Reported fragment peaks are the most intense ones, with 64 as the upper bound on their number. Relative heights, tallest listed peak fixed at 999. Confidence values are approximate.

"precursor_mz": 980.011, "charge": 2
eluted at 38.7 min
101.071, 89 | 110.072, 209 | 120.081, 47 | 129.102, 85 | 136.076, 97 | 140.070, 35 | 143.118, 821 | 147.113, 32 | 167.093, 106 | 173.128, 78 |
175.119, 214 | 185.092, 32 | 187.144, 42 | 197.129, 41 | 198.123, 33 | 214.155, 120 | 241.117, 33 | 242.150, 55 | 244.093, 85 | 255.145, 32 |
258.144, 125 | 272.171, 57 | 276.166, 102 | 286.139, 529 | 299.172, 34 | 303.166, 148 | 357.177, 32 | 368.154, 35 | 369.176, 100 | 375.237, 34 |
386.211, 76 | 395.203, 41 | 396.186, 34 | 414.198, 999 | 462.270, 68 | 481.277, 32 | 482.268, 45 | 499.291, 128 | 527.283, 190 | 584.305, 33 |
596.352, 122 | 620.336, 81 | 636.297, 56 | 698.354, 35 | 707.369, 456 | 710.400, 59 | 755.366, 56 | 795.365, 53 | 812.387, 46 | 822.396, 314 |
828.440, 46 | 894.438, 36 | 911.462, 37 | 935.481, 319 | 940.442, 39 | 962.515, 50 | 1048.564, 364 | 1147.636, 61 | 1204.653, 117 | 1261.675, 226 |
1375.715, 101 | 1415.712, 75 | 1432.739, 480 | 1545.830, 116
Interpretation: [Carbamidomethyl]-LDQIGNGGVIIDSGTSVTR (leaning); else LD[Carbamidomethyl]QIGNGGVIIDSGTSVTR (doubtful)
The doubt is over which residue is modified.
Peak identities, assuming the first:
101.071, 89 <immonium Q> | 110.072, 209 <?> | 120.081, 47 <?> | 129.102, 85 <?> | 136.076, 97 <?> | 140.070, 35 <?> | 143.118, 821 <a1+> | 147.113, 32 <?> | 167.093, 106 <?> | 173.128, 78 <?> |
175.119, 214 <y1+> | 185.092, 32 <?> | 187.144, 42 <?> | 197.129, 41 <?> | 198.123, 33 <?> | 214.155, 120 <internal QI-CO> | 241.117, 33 <?> | 242.150, 55 <internal QI> | 244.093, 85 <internal DQ> | 255.145, 32 <?> |
258.144, 125 <a2+> | 272.171, 57 <?> | 276.166, 102 <y2+> | 286.139, 529 <b2+> | 299.172, 34 <internal QIG> | 303.166, 148 <?> | 357.177, 32 <internal DQI> | 368.154, 35 <?> | 369.176, 100 <?> | 375.237, 34 <y3+> |
386.211, 76 <?> | 395.203, 41 <?> | 396.186, 34 <b3-H2O+> | 414.198, 999 <b3+> | 462.270, 68 <y4+> | 481.277, 32 <?> | 482.268, 45 <?> | 499.291, 128 <a4+> | 527.283, 190 <b4+> | 584.305, 33 <b5+> |
596.352, 122 <?> | 620.336, 81 <y6+> | 636.297, 56 <?> | 698.354, 35 <b6+> | 707.369, 456 <y7+> | 710.400, 59 <?> | 755.366, 56 <b7+> | 795.365, 53 <b8-NH3+> | 812.387, 46 <b8+> | 822.396, 314 <y8+> |
828.440, 46 <y17-H2O++> | 894.438, 36 <b9-NH3+> | 911.462, 37 <b9+> | 935.481, 319 <y9+> | 940.442, 39 <?> | 962.515, 50 <?> | 1048.564, 364 <y10+> | 1147.636, 61 <y11+> | 1204.653, 117 <y12+> | 1261.675, 226 <y13+> |
1375.715, 101 <y14+> | 1415.712, 75 <y15-NH3+> | 1432.739, 480 <y15+> | 1545.830, 116 <y16+>

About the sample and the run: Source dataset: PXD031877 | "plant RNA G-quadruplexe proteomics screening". Sample species: Arabidopsis thaliana. Recorded for this sample: material: 7-day-old seedling lysate. Cleavage enzyme: trypsin. What were the spectra measured on? Q Exactive HF-X.